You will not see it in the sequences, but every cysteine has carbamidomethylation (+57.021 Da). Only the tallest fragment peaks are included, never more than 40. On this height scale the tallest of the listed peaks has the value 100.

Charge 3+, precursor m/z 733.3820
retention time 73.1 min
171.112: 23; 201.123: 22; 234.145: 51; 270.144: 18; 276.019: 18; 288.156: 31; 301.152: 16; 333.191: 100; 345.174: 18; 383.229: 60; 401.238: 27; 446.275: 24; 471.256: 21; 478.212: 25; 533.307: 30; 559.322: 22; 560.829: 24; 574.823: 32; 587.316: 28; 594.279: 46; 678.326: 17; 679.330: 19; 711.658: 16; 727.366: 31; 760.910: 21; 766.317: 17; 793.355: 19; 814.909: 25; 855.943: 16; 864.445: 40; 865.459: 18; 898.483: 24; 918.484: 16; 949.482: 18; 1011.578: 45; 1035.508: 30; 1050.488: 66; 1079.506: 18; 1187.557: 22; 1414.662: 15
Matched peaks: 234.145 is y2 +SK, 478.212 is y4 +DE, 678.326 is y6 +SI, 793.355 is y7 +D, 1050.488 is y10 +GTV, 1187.557 is y11 +H, 594.279 is y11 2+, 679.330 is y13 2+ +GL, 1414.662 is y14 +G, 814.909 is y16 2+ +TI, 864.445 is y17 2+ +V, 949.482 is y19 2+ +AV, 1035.508 is y21 2+ +GD, 301.152 is b3 +KGD, 471.256 is b5 +AV, 898.483 is b10, 1011.578 is b11 +L, 574.823 is b12 2+ +H, 760.910 is b16 2+, 918.484 is b19 2+ +SID, 345.174 is y3-H2O, 855.943 is y17-NH3 2+, 727.366 is p-H2O 3+, 171.112 is int(AV), 201.123 is int(VT)
Peptide: KGDAVVTIGGLHGTVDSIDESK
Assignment confidence: 0.99
Modifications: none
Monoisotopic mass: 2197.1226 Da
Error: +0.7 ppm
Explained intensity: 60%
Cleavages seen: 14 of 21
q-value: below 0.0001
Neutral mass: 2197.124 Da

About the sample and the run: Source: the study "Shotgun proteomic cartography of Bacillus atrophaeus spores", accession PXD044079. The sample under study is from Bacillus atrophaeus ATCC 9372. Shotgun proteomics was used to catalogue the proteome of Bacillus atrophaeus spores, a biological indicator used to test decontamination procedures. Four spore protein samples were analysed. Sample details: strain: ATCC 9372; material: spores; extract: SDS-PAGE single band, trypsin digest. Protease used: trypsin. Note that the instrument was Q Exactive HF.